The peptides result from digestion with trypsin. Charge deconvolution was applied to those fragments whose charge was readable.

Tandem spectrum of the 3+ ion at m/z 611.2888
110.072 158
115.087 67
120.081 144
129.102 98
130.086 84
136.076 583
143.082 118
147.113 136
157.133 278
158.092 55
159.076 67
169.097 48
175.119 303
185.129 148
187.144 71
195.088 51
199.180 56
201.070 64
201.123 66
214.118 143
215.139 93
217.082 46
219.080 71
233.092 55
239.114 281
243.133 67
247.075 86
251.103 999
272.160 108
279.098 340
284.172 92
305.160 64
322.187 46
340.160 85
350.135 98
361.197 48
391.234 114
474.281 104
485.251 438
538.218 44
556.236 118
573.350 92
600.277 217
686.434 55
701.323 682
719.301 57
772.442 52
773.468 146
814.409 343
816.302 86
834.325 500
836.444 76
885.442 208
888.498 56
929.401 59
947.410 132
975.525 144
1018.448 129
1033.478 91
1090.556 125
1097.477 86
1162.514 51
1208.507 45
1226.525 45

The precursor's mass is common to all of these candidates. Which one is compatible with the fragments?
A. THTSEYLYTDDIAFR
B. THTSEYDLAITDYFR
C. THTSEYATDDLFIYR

Candidate B. For the b and y ions, the match counts are 6 for A, 14 for B and 5 for C.

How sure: high
Annotated peaks: 251.103 [int. YD-CO] | 701.323 [y5] | 136.076 [imm. Y] | 834.325 [b7] | 485.251 [y3] | 814.409 [y6] | 279.098 [int. YD] | 175.119 [y1] | 239.114 [b2] | 157.133 [int. LA-CO] | 600.277 [y4] | 885.442 [y7] | 110.072 [imm. H] | 185.129 [int. LA] | 120.081 [imm. F] | 947.410 [b8] | 1018.448 [b9] | 556.236 [b5] | 215.139 [int. IT] | 340.160 [b3] | 187.144 [int. IT-CO] | 305.160 [y2-NH3] | 929.401 [b8-H2O] | 719.301 [b6] | 158.092 [y1-NH3] | 322.187 [y2] | 217.082 [int. SE]